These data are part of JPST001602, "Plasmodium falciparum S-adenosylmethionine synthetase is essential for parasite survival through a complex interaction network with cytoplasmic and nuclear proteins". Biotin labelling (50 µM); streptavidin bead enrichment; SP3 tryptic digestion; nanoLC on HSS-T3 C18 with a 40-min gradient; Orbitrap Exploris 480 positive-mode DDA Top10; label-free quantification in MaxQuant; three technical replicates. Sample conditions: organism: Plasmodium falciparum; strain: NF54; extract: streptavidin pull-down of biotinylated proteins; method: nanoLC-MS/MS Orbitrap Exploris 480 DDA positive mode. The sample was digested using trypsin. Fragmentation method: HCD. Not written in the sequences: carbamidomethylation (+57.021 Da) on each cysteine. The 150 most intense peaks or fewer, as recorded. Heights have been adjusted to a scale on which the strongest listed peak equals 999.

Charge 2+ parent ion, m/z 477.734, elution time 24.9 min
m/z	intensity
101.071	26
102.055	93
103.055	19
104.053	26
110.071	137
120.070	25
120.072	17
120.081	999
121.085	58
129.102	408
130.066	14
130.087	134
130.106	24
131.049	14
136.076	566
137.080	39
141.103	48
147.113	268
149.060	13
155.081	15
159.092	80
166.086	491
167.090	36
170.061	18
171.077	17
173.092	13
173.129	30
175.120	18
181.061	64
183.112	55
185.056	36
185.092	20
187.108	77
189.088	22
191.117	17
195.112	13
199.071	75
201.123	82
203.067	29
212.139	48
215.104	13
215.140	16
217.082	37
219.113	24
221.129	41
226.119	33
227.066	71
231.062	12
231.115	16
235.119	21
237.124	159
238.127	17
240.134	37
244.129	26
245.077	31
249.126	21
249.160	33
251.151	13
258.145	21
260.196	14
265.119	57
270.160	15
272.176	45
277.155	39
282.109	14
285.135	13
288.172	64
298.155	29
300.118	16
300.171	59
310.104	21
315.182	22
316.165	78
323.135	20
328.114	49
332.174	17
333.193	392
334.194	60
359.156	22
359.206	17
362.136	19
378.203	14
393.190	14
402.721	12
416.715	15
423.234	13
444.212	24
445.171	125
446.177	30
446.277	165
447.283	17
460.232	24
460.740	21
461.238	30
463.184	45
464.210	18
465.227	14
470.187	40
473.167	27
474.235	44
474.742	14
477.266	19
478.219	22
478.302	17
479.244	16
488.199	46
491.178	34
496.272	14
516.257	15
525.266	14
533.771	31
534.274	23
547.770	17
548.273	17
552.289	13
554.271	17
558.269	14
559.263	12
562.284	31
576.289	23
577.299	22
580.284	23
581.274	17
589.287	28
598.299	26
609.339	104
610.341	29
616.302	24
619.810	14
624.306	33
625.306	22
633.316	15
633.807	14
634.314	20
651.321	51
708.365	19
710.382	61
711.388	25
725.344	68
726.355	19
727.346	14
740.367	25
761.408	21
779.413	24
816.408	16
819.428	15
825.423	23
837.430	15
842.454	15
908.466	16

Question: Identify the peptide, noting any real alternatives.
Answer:
* EDTYIWK [secure]

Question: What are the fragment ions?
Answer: 147.11 (y1); 333.19 (y2); 446.28 (y3); 609.34 (y4); 710.38 (y5); 825.42 (y6); 245.08 (b2); 129.10 (y1-H2O); 130.09 (y1-NH3); 315.18 (y2-H2O); 316.17 (y2-NH3); 227.07 (b2-H2O); 328.11 (b3-H2O); 491.18 (b4-H2O); 102.06 (a1); 217.08 (a2); 378.20 (TYI internal); 136.08 (imm(Y)); 159.09 (imm(W)); 130.11 (y1-H2O iso1); 137.08 (imm(Y) iso1); 334.19 (y2 iso1); 447.28 (y3 iso1); 610.34 (y4 iso1); 711.39 (y5 iso1)